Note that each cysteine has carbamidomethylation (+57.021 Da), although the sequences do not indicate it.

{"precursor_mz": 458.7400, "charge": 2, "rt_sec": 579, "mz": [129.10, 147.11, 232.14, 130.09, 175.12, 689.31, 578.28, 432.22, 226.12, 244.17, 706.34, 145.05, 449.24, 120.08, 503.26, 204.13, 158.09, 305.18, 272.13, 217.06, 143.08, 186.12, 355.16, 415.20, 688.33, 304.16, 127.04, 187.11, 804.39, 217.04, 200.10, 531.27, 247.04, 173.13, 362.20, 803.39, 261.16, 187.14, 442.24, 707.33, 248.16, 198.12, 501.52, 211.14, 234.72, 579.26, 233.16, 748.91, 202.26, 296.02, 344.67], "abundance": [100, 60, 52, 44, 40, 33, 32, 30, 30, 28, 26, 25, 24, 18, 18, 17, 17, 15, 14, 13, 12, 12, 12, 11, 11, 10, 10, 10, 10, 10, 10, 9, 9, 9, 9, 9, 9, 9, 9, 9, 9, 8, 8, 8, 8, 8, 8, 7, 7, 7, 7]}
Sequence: IPQESGGTK
Assignment confidence: secure, 99%
Theoretical neutral mass: 915.4662 Da
Precursor error: -0.8 ppm
Bond coverage: 8 of 8
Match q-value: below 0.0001
From protein: DNA-directed RNA polymerase subunit beta' (rpoC, B4EYU8)
Annotation:
129.10	y1-H2O
130.09	y1-NH3
147.11	y1
211.14	b2
248.16	y2
305.18	y3
355.16	internal PQE
362.20	y4
449.24	y5
578.28	y6
688.33	y7-H2O
689.31	y7-NH3
706.34	y7
803.39	y8

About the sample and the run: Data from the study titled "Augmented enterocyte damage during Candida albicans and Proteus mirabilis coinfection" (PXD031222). Species listed for the study: Candida albicans and Proteus mirabilis HI4320. Sample details: strain: HI4320; medium: KBM cell culture medium; treatment: none (unconditioned medium); time: 5 h. Peptides were generated by digestion with trypsin. Mass spectrometer: Q Exactive HF.